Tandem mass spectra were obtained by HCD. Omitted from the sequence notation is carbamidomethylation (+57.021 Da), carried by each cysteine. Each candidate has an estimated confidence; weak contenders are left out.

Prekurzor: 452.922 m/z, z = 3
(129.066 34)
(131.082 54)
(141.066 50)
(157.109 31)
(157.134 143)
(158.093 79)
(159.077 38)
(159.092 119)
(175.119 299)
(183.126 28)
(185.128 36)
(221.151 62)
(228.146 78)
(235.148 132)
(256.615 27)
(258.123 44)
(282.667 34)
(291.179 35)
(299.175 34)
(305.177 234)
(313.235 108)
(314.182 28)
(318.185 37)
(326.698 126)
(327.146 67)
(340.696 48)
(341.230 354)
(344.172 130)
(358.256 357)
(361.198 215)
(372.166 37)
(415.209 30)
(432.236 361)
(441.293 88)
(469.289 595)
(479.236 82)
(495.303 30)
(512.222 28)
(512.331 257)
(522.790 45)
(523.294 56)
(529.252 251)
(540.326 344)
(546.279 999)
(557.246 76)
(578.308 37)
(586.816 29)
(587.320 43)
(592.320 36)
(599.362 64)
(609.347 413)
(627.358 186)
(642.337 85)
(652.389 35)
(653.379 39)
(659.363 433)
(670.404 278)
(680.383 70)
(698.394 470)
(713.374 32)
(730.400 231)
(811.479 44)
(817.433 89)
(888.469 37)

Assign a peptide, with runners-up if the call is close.
RALQASALNAWR
Match confidence: 99%
Lower-ranked matches: none

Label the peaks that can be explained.
y(1) +R at 175.119; y(2) +W at 361.198; y(3) +A at 432.236; y(4) +N at 546.279; y(5) +L at 659.363; y(6) +A at 730.400; y(7) +S at 817.433; y(8) +A at 888.469; b(2) +RA at 228.146; b(3) +L at 341.230; b(4) +Q at 469.289; b(4)²⁺ at 235.148; b(5) +A at 540.326; b(6) +S at 627.358; b(6)²⁺ at 314.182; b(7) +A at 698.394; b(8) +L at 811.479; y(1)-H2O at 157.109; y(1)-NH3 at 158.093; y(2)-NH3 at 344.172; y(3)-NH3 at 415.209; y(4)-NH3 at 529.252; y(5)-NH3 at 642.337; y(6)-NH3 at 713.374; y(11)-NH3²⁺ at 592.320; b(5)-NH3 at 523.294; b(6)-H2O at 609.347; b(6)-H2O²⁺ at 305.177; b(7)-H2O at 680.383; b(7)-H2O²⁺ at 340.696; a(3) at 313.235; a(4) at 441.293; a(5) at 512.331; a(6) at 599.362; a(7) at 670.404; internal AS-CO at 131.082; internal AS-H2O at 141.066; internal AL-CO at 157.134; internal AS at 159.077; internal AL at 185.128; internal AW at 258.123; internal NAW at 372.166; imm(W) at 159.092

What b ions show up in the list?
b2, b3, b4, b5, b6, b7 and b8.